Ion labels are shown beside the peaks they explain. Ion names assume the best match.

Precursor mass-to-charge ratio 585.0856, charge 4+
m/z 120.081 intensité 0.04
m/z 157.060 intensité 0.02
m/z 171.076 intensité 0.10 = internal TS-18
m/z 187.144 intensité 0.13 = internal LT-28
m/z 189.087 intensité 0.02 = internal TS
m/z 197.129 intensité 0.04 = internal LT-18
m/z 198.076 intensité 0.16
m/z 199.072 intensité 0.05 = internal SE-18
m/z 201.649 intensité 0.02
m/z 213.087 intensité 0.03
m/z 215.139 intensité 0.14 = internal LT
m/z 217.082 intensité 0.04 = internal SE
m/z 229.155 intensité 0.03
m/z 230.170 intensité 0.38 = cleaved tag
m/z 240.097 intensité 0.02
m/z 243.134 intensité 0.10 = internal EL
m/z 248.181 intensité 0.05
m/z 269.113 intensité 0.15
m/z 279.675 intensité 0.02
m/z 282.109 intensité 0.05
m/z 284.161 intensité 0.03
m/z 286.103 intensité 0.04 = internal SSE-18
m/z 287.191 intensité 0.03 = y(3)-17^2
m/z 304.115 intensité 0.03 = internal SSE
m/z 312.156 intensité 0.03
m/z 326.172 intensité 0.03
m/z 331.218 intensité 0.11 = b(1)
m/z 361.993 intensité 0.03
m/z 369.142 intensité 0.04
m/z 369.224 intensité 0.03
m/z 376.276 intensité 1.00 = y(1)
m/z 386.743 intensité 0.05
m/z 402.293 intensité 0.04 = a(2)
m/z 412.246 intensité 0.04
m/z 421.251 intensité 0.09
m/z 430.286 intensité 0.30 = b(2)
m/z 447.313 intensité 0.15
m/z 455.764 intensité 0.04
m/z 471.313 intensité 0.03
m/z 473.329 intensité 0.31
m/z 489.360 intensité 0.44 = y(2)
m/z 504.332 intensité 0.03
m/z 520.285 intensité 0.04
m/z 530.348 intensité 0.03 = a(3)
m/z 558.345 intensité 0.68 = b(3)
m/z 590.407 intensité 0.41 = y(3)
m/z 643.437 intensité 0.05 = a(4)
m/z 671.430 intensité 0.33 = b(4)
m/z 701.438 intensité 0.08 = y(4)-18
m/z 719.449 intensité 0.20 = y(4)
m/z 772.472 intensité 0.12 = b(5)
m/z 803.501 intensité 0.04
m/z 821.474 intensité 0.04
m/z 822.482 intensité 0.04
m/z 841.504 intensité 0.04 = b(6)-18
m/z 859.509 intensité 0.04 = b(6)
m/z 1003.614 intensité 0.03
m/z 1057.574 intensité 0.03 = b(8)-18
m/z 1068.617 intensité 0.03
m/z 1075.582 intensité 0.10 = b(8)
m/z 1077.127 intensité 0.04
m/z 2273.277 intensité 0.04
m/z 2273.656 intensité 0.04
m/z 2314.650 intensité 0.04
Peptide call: (+229.16)-TVQLTSSELESTLETLK(+229.16) - 99%
Modified residues: a TMT 6/10/11-plex tag on the N-terminus and a TMT 6/10/11-plex tag on K17 | Formula: C96[13C]8H179N21[15N]2O36 | Theoretical neutral mass: 2336.3092 Da | Bonds covered: 11 of 16 | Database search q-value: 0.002 | Measured neutral mass: 2336.313 Da | Order taken from the database: S7-E8, L9-L13

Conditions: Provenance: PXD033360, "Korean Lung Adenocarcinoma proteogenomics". Taxonomy: Homo sapiens. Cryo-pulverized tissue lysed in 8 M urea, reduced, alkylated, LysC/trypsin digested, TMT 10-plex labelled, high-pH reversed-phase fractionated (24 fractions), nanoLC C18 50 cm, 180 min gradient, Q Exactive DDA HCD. Protein cleavage by trypsin. Acquisition: HCD on Q Exactive.